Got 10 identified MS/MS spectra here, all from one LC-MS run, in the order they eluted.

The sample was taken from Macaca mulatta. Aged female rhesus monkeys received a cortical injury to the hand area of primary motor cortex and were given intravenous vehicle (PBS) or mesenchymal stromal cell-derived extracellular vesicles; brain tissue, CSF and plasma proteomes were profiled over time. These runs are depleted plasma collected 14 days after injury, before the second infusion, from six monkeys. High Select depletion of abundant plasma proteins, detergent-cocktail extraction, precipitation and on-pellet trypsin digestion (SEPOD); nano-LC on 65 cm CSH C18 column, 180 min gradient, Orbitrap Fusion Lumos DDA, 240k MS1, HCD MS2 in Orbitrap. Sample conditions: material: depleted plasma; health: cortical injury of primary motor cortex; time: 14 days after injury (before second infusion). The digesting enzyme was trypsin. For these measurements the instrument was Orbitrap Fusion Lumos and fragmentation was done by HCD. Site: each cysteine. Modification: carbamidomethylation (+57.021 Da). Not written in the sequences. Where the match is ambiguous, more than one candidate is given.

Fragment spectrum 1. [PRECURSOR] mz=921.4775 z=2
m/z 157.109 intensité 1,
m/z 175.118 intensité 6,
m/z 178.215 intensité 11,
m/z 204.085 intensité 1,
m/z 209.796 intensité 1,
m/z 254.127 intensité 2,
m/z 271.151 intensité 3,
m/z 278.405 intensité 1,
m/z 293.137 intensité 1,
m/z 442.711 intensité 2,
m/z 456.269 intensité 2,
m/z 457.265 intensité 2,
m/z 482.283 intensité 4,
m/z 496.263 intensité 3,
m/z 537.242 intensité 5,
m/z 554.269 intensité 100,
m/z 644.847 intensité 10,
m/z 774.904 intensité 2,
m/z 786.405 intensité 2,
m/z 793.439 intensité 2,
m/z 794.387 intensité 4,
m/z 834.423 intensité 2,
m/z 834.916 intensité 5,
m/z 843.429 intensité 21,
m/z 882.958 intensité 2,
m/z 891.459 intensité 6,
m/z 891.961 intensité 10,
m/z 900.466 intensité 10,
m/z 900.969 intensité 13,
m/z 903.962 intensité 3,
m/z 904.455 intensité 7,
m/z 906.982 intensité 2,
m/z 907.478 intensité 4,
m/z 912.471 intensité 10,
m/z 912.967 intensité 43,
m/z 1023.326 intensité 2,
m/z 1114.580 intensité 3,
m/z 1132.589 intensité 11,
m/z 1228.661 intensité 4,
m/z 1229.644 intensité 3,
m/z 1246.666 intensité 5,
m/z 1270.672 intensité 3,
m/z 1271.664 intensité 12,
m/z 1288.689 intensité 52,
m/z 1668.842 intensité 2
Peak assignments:
175.118,y1 +R
496.263,y4 +PSH
794.387,y7 +PSN
907.478,y8 +I
1288.689,y11 +PQR
644.847,y11++
786.405,y14++ +PAD
843.429,y15++ +N
271.151,b2 +RN
554.269,b5 +PAD
834.423,b15++
157.109,y1-H2O
1270.672,y11-H2O
1271.664,y11-NH3
834.916,y15-NH3++
254.127,b2-NH3
537.242,b5-NH3
912.471,precursor-H2O++
912.967,precursor-NH3++
Proposed sequence: RNPADPQRIPSNPSHR - strong, 90%
Modified residues: none
Formula: C76H124N30O24
Mass error: -0.0 ppm
Order not fixed by the main ion series: P3-D5, P6-R8, P10-N12, P13-H15

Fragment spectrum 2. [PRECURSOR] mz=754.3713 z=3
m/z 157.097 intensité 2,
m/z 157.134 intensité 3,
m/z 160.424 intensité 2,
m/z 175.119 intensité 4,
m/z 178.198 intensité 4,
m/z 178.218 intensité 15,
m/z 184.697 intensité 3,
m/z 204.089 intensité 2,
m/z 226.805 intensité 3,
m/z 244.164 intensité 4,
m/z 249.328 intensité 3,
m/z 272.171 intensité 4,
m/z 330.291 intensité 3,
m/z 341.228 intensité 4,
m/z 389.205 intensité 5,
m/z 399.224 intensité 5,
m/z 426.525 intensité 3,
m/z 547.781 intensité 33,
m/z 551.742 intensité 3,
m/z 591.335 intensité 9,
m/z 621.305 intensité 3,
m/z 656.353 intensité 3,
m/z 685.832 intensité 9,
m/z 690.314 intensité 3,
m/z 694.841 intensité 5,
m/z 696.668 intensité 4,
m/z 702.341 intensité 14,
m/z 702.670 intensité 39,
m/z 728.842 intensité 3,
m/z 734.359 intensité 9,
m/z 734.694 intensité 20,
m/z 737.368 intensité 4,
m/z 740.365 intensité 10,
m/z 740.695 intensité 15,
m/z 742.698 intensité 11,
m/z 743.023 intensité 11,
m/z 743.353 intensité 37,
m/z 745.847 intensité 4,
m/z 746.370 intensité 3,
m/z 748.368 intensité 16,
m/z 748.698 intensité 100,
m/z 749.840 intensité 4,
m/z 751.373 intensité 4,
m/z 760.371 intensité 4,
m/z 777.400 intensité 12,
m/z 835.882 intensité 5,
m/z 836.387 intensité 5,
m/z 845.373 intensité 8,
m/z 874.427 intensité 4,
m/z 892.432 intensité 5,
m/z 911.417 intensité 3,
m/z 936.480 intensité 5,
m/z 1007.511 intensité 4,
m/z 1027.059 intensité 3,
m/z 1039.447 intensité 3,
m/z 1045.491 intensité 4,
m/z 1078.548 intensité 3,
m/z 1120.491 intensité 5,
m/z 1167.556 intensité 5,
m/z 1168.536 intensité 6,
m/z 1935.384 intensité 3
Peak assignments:
175.119,y1 +R
272.171,y2 +P
591.335,y4 +YR
777.400,y6 +GE
389.205,y6++
1167.556,y9 +FEN
341.228,b3 +AIR
547.781,b9++
621.305,b10++ +F
685.832,b11++ +E
835.882,b14++ +NGE
760.371,y6-NH3
874.427,y7-NH3
745.847,y12-NH3++
157.134,a2
748.368,precursor-H2O+++
748.698,precursor-NH3+++
836.387,b14++ isotope
Proposed sequence: AIRCPRPQDFENGEYRPR - strong, 90%
Modified residues: only the fixed ones
Formula: C96H149N33O29S
Mass error: +0.0 ppm
Order not fixed by the main ion series: A1-R3, C4-D9, G13-E14, Y15-R16

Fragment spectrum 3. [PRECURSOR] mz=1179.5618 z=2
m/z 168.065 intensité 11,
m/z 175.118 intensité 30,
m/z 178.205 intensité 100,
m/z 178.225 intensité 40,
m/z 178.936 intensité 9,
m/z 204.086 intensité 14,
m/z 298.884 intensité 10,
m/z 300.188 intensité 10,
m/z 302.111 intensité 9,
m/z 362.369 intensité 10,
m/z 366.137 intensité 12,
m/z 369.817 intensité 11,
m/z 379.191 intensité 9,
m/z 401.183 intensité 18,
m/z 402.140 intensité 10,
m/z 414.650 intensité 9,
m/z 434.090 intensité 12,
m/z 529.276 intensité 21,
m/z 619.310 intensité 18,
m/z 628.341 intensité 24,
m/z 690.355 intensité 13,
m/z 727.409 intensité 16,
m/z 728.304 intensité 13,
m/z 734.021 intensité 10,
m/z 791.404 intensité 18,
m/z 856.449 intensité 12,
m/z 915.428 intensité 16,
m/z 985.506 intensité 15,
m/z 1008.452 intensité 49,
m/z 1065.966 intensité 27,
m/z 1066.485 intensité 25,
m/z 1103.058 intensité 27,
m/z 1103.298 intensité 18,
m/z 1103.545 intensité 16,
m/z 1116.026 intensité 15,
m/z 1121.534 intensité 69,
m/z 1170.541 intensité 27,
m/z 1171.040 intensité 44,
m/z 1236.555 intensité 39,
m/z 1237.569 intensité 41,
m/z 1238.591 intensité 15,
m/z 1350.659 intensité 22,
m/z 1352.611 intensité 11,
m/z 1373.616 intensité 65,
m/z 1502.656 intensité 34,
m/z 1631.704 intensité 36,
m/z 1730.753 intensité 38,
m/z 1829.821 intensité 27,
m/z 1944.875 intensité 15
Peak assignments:
175.118,y1 +R
619.310,y6
690.355,y7 +A
791.404,y8 +T
1008.452,y10 +GC
1121.534,y11 +I
1236.555,y12 +D
1373.616,y13 +H
1502.656,y14 +E
1631.704,y15 +E
1730.753,y16 +V
1829.821,y17 +V
915.428,y17++
1944.875,y18 +D
1065.966,y19++ +W
529.276,b4
628.341,b5 +V
727.409,b6 +V
856.449,b7 +E
985.506,b8 +E
1237.569,b10 +HD
1350.659,b11 +I
1103.545,y11-H2O
1170.541,precursor-H2O++
1171.040,precursor-NH3++
302.111,int(WD)
401.183,int(VWD)
Proposed sequence: KVWDVVEEHDIGCTAGSGKDR - very strong, 99%
Modified residues: only the fixed ones
Formula: C99H156N30O35S
Mass error: +0.9 ppm
Order not fixed by the main ion series: K1-V2, G12-C13, G16-D20

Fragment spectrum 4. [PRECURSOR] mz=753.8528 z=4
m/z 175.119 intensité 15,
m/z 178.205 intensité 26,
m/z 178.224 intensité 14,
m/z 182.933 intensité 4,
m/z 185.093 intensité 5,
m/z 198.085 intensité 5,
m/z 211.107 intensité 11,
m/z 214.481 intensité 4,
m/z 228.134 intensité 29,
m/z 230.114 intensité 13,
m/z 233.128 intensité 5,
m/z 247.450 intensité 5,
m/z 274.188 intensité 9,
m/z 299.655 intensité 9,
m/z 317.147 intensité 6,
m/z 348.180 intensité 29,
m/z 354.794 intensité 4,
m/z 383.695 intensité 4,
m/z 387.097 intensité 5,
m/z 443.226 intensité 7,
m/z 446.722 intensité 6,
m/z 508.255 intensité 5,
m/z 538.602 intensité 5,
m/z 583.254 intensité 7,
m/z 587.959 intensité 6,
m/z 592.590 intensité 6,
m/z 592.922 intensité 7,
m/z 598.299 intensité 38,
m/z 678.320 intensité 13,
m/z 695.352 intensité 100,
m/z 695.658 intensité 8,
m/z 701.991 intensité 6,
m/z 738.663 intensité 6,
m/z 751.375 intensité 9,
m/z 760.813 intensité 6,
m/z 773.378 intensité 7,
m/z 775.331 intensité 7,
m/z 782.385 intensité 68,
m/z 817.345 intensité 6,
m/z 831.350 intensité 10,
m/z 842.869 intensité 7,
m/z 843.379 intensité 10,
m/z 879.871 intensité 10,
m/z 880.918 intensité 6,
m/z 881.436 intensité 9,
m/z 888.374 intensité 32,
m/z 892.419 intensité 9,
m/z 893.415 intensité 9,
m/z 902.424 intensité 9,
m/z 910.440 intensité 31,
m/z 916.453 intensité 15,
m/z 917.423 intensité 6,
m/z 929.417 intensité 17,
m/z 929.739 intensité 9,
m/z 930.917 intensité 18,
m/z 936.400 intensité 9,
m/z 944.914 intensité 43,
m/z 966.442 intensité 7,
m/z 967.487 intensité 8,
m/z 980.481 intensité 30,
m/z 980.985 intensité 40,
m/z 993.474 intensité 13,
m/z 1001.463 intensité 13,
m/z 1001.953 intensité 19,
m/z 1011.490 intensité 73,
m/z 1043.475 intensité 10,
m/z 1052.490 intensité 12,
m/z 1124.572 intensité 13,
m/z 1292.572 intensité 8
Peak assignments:
175.119,y1 +R
598.299,y4 +PYY
299.655,y4++
695.352,y5 +P
348.180,y5++
782.385,y6 +S
910.440,y7 +Q
1011.490,y8 +T
1124.572,y9 +I
228.134,b2 +VQ
443.226,b4 +NT
888.374,b15++
592.590,b15+++
944.914,b16++ +L
1001.463,b17++ +I
892.419,b23+++
678.320,y5-NH3
893.415,y7-NH3
446.722,y7-H2O++
993.474,y8-H2O
211.107,b2-NH3
936.400,b16-NH3++
1043.475,b18-NH3++
185.093,int(SP)
230.114,int(TQ)
317.147,int(TQS)
592.922,b15+++ isotope
Proposed sequence: VQNTCKDNPCGRGQCLITQSPPYYR - strong, 90%
Modified residues: only the fixed ones
Formula: C125H198N40O41S3
Mass error: +0.7 ppm
Order not fixed by the main ion series: V1-Q2, N3-T4, C5-C15, P22-Y23

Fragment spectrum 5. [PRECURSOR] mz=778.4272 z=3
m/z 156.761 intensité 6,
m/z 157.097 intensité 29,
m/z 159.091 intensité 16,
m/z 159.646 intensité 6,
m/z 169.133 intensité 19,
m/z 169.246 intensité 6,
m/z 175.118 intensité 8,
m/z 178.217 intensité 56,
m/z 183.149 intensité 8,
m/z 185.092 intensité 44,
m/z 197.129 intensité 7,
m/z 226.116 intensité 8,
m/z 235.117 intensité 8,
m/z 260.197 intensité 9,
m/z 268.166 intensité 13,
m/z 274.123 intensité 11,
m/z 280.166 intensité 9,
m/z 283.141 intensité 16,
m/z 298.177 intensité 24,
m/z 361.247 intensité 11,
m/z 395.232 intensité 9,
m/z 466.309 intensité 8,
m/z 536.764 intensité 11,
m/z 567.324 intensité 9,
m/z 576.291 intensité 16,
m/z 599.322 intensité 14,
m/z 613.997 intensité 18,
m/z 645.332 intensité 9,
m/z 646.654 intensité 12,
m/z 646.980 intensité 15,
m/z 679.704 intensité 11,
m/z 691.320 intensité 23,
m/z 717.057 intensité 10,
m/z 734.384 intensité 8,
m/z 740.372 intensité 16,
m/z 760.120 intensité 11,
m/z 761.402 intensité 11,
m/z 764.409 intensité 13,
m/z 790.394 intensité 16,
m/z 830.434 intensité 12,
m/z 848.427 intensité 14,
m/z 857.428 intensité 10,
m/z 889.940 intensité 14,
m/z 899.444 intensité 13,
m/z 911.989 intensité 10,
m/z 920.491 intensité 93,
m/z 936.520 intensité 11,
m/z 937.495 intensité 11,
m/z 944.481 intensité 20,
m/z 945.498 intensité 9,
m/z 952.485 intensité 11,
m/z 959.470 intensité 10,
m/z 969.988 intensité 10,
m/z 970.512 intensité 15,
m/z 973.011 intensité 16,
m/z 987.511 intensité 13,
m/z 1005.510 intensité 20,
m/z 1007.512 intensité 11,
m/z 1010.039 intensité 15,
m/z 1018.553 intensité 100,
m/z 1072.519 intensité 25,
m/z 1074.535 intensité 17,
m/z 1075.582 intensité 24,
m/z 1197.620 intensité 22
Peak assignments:
260.197,y2 +IK
361.247,y3 +T
764.409,y7
952.485,y9 +ST
920.491,y17++
1018.553,y19++ +PV
185.092,b2 +SP
298.177,b3 +L
395.232,b4 +P
937.495,b18++
848.427,y8-NH3
911.989,y17-NH3++
1010.039,y19-NH3++
280.166,b3-H2O
157.097,a2
Proposed sequence: SPLPVPHTRPVSLSTGSCVTIK - strong, 90%
Modified residues: only the fixed ones
Formula: C102H173N29O31S
Mass error: +1.1 ppm
Order not fixed by the main ion series: S1-P2, P6-L13, S14-T15, G16-C18, I21-K22
Likely also present: TSAGM(ox)RQPQLISRDWHGVPGQVDAAMAGR [z=4] - y1 175.118, y6 576.291, y7 691.320, y8 790.394, y11 1072.519

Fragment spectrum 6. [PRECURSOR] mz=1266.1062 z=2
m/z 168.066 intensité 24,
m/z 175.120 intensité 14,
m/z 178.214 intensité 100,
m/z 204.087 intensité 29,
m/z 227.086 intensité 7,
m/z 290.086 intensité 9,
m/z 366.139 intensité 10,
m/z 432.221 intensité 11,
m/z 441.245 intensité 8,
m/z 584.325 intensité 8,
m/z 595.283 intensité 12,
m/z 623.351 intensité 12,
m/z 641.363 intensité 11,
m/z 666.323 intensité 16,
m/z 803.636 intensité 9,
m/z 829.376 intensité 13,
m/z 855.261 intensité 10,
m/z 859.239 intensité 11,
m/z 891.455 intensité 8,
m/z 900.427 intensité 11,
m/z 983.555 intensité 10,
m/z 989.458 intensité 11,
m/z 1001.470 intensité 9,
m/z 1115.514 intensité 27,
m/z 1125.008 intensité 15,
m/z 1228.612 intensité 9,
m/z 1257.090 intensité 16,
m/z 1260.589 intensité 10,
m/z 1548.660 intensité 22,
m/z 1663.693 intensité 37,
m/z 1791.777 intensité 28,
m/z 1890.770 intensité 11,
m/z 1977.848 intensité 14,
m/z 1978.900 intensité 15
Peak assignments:
175.120,y1 +R
432.221,y3 +QE
595.283,y4 +Y
666.323,y5 +A
829.376,y6 +Y
900.427,y7 +A
1001.470,y8 +T
1115.514,y9 +N
1228.612,y10 +L
1548.660,y12 +CC
1663.693,y13 +D
1791.777,y14 +K
989.458,y16++ +SV
641.363,b8
983.555,b11 +VKD
623.351,b8-H2O
1257.090,precursor-H2O++
Proposed sequence: GLLGGGVSVKDCCLNTAYAYQER - very strong, 99%
Modified residues: only the fixed ones
Formula: C107H171N31O36S2
Mass error: +1.3 ppm
Order not fixed by the main ion series: G1-V7, Q21-E22

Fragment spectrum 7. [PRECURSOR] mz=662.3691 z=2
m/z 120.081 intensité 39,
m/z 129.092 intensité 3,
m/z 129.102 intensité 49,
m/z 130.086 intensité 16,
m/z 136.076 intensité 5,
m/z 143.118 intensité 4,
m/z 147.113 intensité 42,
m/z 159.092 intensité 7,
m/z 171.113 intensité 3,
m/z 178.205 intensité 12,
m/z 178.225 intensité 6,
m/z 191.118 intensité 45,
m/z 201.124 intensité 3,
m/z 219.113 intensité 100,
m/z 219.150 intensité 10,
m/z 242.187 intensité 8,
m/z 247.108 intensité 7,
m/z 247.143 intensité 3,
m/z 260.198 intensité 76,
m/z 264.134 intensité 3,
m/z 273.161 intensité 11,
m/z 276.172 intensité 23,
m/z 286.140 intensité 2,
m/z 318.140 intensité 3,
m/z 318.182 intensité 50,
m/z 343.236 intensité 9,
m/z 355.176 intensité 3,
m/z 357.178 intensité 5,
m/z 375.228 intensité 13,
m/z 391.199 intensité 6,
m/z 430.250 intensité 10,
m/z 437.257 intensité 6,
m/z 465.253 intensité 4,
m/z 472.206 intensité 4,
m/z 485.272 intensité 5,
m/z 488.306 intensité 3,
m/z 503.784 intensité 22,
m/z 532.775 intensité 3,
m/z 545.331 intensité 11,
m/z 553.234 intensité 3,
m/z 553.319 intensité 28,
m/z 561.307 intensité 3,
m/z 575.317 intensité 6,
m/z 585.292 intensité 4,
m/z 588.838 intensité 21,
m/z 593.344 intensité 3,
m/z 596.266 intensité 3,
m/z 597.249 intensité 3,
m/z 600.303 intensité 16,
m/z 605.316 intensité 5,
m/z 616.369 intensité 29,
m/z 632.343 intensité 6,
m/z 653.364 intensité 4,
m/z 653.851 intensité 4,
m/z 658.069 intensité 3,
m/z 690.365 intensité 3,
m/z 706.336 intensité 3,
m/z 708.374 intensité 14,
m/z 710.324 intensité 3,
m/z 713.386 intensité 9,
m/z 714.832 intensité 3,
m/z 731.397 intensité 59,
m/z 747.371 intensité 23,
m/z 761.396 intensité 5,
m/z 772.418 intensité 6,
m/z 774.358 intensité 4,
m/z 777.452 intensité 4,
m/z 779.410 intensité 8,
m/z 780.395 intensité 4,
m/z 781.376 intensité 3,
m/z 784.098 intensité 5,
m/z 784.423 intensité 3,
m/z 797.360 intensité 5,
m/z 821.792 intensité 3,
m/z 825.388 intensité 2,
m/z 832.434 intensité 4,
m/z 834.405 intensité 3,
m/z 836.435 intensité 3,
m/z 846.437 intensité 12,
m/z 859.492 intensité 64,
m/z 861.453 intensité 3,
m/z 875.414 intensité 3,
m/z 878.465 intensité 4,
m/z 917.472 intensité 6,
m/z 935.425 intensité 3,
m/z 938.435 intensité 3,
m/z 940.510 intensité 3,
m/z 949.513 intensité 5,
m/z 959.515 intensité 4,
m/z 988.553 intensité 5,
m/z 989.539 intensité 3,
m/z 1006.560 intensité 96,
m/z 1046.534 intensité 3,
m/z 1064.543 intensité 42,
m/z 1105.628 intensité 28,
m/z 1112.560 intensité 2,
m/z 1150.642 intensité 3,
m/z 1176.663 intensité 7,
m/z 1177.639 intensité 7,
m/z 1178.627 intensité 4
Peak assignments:
147.113,y1 +K
260.198,y2 +L
375.228,y3 +D
488.306,y4 +L
545.331,y5 +G
616.369,y6 +A
731.397,y7 +D
859.492,y8 +K
430.250,y8++
1006.560,y9 +F
503.784,y9++
1105.628,y10 +V
553.319,y10++
1176.663,y11 +A
588.838,y11++
219.113,b2 +FA
318.182,b3 +V
465.253,b4 +F
593.344,b5 +K
708.374,b6 +D
779.410,b7 +A
836.435,b8 +G
949.513,b9 +L
1064.543,b10 +D
532.775,b10++
1177.639,b11 +L
129.102,y1-H2O
130.086,y1-NH3
242.187,y2-H2O
713.386,y7-H2O
988.553,y9-H2O
989.539,y9-NH3
690.365,b6-H2O
761.396,b7-H2O
1046.534,b10-H2O
191.118,a2
437.257,a4
653.364,precursor-H2O++
653.851,precursor-NH3++
143.118,int(AV-CO)
171.113,int(AV)
219.150,int(VF-CO)
247.143,int(VF)
276.172,int(FK)
286.140,int(GLD)
357.178,int(DAGL)
391.199,int(FKD)
120.081,imm F
Proposed sequence: FAVFKDAGLDLK - very strong, 99%
Modified residues: none
Formula: C63H98N14O17
Mass error: +0.2 ppm
Order not fixed by the main ion series: none

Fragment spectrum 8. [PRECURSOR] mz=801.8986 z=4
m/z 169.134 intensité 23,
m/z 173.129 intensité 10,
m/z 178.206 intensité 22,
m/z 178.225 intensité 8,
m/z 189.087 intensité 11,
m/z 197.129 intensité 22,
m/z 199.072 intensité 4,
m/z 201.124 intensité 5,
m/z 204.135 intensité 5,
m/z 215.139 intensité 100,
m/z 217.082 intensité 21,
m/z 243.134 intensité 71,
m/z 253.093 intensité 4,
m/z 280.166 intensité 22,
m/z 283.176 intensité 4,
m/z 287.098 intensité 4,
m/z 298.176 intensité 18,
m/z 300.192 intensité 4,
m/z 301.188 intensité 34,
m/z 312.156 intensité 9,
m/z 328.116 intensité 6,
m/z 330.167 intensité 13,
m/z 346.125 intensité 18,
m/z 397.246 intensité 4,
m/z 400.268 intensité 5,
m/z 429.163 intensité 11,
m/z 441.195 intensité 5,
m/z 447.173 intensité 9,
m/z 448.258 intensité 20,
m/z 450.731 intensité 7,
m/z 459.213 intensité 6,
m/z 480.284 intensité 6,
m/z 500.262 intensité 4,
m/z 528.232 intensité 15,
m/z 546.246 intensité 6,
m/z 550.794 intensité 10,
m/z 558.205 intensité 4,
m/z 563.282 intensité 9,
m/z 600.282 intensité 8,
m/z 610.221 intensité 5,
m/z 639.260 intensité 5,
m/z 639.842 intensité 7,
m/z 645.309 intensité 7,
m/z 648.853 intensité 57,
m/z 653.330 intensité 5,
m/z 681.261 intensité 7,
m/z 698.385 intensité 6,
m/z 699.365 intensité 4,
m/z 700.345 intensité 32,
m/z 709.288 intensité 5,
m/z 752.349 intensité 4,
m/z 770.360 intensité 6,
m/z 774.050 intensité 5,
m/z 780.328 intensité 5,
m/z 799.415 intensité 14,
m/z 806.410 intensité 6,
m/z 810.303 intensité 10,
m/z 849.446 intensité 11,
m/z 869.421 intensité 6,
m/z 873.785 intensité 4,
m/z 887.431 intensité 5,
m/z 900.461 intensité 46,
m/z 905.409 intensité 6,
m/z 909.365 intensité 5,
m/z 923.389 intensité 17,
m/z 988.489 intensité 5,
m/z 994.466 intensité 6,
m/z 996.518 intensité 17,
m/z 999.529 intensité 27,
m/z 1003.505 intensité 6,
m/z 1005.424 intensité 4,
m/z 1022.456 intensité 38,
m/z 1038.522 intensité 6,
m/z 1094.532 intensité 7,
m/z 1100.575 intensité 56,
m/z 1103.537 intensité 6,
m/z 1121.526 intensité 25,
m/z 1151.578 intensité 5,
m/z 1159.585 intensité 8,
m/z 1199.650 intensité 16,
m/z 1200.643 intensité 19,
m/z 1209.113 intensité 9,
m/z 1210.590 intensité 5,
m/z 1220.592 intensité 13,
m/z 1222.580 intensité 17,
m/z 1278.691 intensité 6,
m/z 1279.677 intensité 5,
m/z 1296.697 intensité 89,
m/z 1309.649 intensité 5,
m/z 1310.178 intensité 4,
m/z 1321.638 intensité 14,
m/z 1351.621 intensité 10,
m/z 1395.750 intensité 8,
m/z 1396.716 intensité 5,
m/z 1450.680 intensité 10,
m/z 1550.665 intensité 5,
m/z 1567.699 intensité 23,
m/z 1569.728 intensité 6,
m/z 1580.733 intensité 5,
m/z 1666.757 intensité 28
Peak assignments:
204.135,y2 +GK
301.188,y3 +P
448.258,y4 +F
563.282,y5 +D
700.345,y6 +H
799.415,y7 +V
900.461,y8 +T
450.731,y8++
999.529,y9 +V
500.262,y9++
1100.575,y10 +T
550.794,y10++
1199.650,y11 +V
1296.697,y12 +P
648.853,y12++
1395.750,y13 +V
698.385,y13++
1038.522,y20++
1159.585,y22++ +LE
1209.113,y23++ +V
806.410,y23+++
243.134,b2 +LE
330.167,b3 +S
459.213,b4 +E
887.431,b8
905.409,b17++
1103.537,b21++
1321.638,b25++
283.176,y3-H2O
546.246,y5-NH3
1278.691,y12-H2O
1279.677,y12-NH3
639.842,y12-H2O++
312.156,b3-H2O
441.195,b4-H2O
770.360,b7-H2O
869.421,b8-H2O
994.466,b19-H2O++
1094.532,b21-H2O++
215.139,a2
169.134,int(VP-CO)
173.129,int(TV-CO)
189.087,int(ES-CO)
197.129,int(VP)
199.072,int(ES-H2O)
201.124,int(TV)
217.082,int(ES)
253.093,int(HD)
280.166,int(PVT-H2O)
287.098,int(NGD)
298.176,int(PVT)
300.192,int(TVV)
328.116,int(ESE-H2O)
346.125,int(ESE)
397.246,int(VPVT)
447.173,int(SEET)
Proposed sequence: LESEETVVLEAHDANGDVPVTVTVHDFPGK - very strong, 99%
Modified residues: none
Formula: C140H218N36O50
Mass error: +0.9 ppm
Order not fixed by the main ion series: L1-E2, E5-V7, L9-E10, A11-D17, G29-K30

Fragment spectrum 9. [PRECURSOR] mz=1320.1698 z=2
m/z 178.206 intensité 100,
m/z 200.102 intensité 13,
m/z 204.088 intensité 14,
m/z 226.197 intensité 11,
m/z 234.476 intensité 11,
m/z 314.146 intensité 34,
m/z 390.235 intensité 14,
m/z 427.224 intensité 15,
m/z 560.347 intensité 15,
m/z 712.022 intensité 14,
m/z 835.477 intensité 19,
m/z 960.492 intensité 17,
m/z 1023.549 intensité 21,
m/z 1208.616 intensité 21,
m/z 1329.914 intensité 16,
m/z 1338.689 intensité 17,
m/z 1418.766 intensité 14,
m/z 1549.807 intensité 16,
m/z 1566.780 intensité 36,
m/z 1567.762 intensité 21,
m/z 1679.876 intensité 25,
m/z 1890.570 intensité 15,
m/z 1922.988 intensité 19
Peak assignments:
390.235,y3 +KDK
560.347,y5 +GL
835.477,y7 +FQ
1023.549,y9 +TS
1208.616,y11 +GQ
1566.780,y14 +TQE
1679.876,y15 +L
200.102,b2 +AQ
314.146,b3 +N
427.224,b4 +L
960.492,b8
Proposed sequence: AQNLYQELLTQEGQTSFQGLKDK - strong, 90%
Modified residues: none
Formula: C115H183N31O40
Mass error: +0.4 ppm
Order not fixed by the main ion series: A1-Q2, Y5-L8, T10-E12, G13-Q14, T15-S16, F17-Q18, G19-L20, K21-K23

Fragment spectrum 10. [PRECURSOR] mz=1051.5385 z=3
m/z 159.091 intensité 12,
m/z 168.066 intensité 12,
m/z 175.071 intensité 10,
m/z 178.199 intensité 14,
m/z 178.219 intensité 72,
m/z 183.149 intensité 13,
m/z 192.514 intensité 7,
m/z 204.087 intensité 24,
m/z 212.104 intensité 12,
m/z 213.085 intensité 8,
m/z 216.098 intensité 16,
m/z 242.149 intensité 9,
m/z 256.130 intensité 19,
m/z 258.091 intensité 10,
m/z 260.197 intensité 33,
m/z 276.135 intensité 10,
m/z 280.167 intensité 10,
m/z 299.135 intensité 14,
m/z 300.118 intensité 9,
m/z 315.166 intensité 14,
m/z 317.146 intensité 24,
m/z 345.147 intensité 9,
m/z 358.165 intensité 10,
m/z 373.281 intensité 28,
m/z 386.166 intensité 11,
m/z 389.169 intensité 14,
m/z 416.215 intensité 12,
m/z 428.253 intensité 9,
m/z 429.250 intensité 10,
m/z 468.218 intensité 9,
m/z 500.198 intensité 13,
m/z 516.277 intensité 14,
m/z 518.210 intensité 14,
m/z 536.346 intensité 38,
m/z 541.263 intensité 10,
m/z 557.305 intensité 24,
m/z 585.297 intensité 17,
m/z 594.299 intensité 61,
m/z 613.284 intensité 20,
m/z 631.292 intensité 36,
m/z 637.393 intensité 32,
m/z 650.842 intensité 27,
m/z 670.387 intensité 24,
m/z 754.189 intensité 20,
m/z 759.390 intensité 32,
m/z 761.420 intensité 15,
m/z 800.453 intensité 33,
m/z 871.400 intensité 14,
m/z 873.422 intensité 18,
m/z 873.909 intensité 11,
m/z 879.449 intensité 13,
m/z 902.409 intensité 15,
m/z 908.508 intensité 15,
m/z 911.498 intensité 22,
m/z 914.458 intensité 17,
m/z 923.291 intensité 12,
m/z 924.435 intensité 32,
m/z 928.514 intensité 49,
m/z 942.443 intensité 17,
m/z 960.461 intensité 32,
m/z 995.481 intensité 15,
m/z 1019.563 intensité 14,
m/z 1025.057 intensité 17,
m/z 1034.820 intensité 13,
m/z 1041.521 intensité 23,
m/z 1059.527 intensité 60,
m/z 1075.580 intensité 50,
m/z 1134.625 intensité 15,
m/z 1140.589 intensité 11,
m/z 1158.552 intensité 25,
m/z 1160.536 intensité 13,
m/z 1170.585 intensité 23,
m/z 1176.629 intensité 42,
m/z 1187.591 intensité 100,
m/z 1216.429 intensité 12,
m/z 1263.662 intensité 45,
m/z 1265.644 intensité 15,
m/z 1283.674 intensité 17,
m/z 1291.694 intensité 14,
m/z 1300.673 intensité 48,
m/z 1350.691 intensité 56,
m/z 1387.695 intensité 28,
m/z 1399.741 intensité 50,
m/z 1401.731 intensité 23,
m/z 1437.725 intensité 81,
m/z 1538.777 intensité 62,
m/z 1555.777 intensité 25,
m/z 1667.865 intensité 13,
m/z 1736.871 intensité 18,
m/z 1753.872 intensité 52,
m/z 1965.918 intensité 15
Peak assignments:
260.197,y2 +LK
373.281,y3 +L
536.346,y4 +Y
637.393,y5 +T
800.453,y6 +Y
928.514,y7 +Q
1075.580,y8 +F
1176.629,y9 +T
1263.662,y10 +S
1350.691,y11 +S
1437.725,y12 +S
1538.777,y13 +T
1753.872,y15 +SQ
1140.589,y20++
175.071,b2 +SS
389.169,b4 +VD
518.210,b5 +E
631.292,b6 +L
759.390,b7 +K
873.422,b8 +N
960.461,b9 +S
1059.527,b10 +V
1187.591,b11 +Q
594.299,b11++
1300.673,b12 +I
650.842,b12++
1399.741,b13 +V
256.130,b3-H2O
500.198,b5-H2O
613.284,b6-H2O
942.443,b9-H2O
1041.521,b10-H2O
585.297,b11-H2O++
216.098,int(SQ)
242.149,int(QI)
276.135,int(FQ)
299.135,int(SQT-H2O)
315.166,int(SVQ)
317.146,int(SQT)
416.215,int(VSQT)
428.253,int(SVQI)
541.263,int(YTYL)
Proposed sequence: SSVDELKNSVQIVSQTSSSTFQYTYLLK - very strong, 99%
Modified residues: none
Formula: C139H222N34O49
Mass error: +0.4 ppm
Order not fixed by the main ion series: V3-D4, S14-Q15, L27-K28